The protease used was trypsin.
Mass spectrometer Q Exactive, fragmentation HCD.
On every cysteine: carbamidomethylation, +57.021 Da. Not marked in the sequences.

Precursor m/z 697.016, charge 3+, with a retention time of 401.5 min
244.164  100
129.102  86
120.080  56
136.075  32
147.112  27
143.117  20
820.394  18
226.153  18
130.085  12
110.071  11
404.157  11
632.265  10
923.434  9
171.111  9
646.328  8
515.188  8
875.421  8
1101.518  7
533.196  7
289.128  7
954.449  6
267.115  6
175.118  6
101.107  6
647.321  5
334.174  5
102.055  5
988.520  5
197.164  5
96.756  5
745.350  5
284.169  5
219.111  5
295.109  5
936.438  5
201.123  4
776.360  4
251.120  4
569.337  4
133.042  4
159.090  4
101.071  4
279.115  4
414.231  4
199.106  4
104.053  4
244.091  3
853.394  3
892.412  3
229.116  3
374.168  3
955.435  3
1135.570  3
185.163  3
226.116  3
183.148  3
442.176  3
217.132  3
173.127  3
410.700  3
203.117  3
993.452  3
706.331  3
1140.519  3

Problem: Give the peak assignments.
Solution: 147.11: y1 +K; 244.16: y2 +P; 647.32: y5 +CKD; 776.36: y6 +E; 875.42: y7 +V; 988.52: y8 +I; 1135.57: y9 +F; 414.23: b4; 706.33: b6 +EY; 853.39: b7 +F; 954.45: b8 +T; 1101.52: b9 +F; 923.43: b15++; 129.10: y1-H2O; 130.09: y1-NH3; 226.15: y2-H2O; 199.11: b4-NH3++; 936.44: b8-H2O; 101.11: a1; 143.12: internal IG-CO; 171.11: internal IG; 201.12: internal VE-CO; 229.12: internal VE; 289.13: internal CK; 404.16: internal CKD; 533.20: internal ECKD; 102.06: immonium E; 120.08: immonium F; 133.04: immonium C(cam); 136.08: immonium Y

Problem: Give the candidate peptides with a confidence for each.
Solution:
1. KIGDEYFTFIVECKDPK (secure, 99%)

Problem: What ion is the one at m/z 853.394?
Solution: m/z 853.394, ion b7, the first 7 residues (KIGDEYF), charge 1+.